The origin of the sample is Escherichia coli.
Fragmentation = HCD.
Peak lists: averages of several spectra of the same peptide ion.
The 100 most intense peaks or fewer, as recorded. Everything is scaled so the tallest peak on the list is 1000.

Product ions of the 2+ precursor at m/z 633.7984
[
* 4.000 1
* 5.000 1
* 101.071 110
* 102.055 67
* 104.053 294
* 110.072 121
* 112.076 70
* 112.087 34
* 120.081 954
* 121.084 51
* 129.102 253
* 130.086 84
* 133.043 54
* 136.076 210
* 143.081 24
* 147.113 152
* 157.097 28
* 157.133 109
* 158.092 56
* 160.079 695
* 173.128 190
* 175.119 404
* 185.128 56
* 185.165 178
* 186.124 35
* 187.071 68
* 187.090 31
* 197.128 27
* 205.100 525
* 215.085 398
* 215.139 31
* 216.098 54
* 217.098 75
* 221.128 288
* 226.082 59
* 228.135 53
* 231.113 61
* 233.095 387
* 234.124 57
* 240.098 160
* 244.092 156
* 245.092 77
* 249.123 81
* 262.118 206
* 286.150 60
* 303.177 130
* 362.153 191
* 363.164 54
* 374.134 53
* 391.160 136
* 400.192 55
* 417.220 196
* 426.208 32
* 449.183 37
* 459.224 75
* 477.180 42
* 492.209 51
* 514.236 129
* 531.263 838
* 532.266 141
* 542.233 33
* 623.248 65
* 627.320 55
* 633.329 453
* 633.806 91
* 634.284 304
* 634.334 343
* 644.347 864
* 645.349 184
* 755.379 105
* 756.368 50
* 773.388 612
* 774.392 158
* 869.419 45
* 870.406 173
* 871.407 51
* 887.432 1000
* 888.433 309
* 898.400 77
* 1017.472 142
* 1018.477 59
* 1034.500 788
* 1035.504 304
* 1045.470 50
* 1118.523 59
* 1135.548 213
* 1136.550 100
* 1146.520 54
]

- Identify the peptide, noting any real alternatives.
  MTFNEINNQR (99%)

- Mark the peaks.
  y1 = 175.119; y2 = 303.177; y3 = 417.220; y4 = 531.263; y5 = 644.347; y6 = 773.388; y7 = 887.432; y8 = 1034.500; y9 = 1135.548; b2 = 233.095; b5 = 623.248; y1-NH3 = 158.092; y2-NH3 = 286.150; y3-NH3 = 400.192; y4-NH3 = 514.236; y5-NH3 = 627.320; y6-H2O = 755.379; y6-NH3 = 756.368; y7-H2O = 869.419; y7-NH3 = 870.406; y8-NH3 = 1017.472; y9-NH3 = 1118.523; b2-H2O = 215.085; b3-H2O = 362.153; b4-NH3 = 477.180; a2 = 205.100; precursor^2+ = 633.806; internal-NE-CO = 216.098; internal-TF-CO = 221.128; internal-NE-H2O = 226.082; internal-IN = 228.135; internal-TF-H2O = 231.113; internal-FN-CO = 234.124; internal-NE = 244.092; internal-TF = 249.123; internal-FN = 262.118; internal-TFN = 363.164; internal-FNE = 391.160; internal-TFNE = 492.209; immonium Q = 101.071; immonium E = 102.055; immonium M = 104.053; immonium R-NH3 = 112.087; immonium F = 120.081; immonium F M+1 = 121.084; y4 M+1 = 532.266; y5 M+1 = 645.349; y6 M+1 = 774.392; y7-NH3 M+1 = 871.407; y7 M+1 = 888.433; y8-NH3 M+1 = 1018.477; y8 M+1 = 1035.504; y9 M+1 = 1136.550

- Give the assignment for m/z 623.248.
  Peak m/z 623.248 -> b5: the first 5 residues (MTFNE), charge 1+.